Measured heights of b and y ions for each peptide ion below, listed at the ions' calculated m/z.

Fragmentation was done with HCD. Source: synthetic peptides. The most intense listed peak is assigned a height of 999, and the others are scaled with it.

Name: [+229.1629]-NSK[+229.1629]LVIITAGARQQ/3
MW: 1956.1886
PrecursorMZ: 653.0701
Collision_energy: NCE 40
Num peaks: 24
147.076 260 y1
275.135 60 y2
344.213 170 b1
394.755 370 b3(2+)
431.236 130 y3
451.297 849 b4(2+)
500.831 999 b5(2+)
502.273 40 y4
557.373 659 b6(2+)
559.295 130 y5
613.915 260 b7(2+)
630.332 160 y6
664.439 160 b8(2+)
699.958 50 b9(2+)
728.469 150 b10(2+)
731.379 330 y7
763.987 90 b11(2+)
788.503 50 b3
807.499 30 y13(2+)
844.464 290 y8
957.548 260 y9
1000.656 60 b5
1056.616 140 y10
1169.700 60 y11

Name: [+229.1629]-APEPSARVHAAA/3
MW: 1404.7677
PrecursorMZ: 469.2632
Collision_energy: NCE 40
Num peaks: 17
161.092 130 y2
301.207 899 b1
348.201 10 y7(2+)
369.188 20 y4
398.260 80 b2
440.243 10 y9(2+)
469.766 999 b7(2+)
519.301 380 b8(2+)
527.303 589 b3
587.830 500 b9(2+)
623.349 30 b10(2+)
624.358 20 y6
695.395 40 y7
711.387 60 b5
782.425 130 y8
879.480 110 y9
1037.594 20 b8

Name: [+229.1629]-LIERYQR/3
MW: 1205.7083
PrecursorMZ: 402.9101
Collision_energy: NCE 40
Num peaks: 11
175.119 989 y1
303.178 190 y2
311.675 110 y4(2+)
343.254 999 b1
371.245 160 b4(2+)
376.196 20 y5(2+)
432.738 110 y6(2+)
452.776 20 b5(2+)
456.338 390 b2
466.241 380 y3
585.381 170 b3

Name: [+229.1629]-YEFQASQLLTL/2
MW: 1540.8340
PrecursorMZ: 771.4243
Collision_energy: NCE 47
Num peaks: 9
132.102 50 y1
233.150 90 y2
393.234 230 b1
522.276 999 b2
669.345 649 b3
797.403 559 b4
868.440 220 b5
955.472 130 b6
1083.531 50 b7

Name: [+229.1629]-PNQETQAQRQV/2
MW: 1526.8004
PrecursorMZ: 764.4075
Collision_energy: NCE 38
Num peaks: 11
246.145 197 y2
402.246 180 y3
530.305 262 y4
601.342 328 y5
641.839 835 b9(2+)
705.868 377 b10(2+)
729.400 786 y6
799.415 999 b5
927.473 540 b6
998.510 442 b7
1126.569 311 b8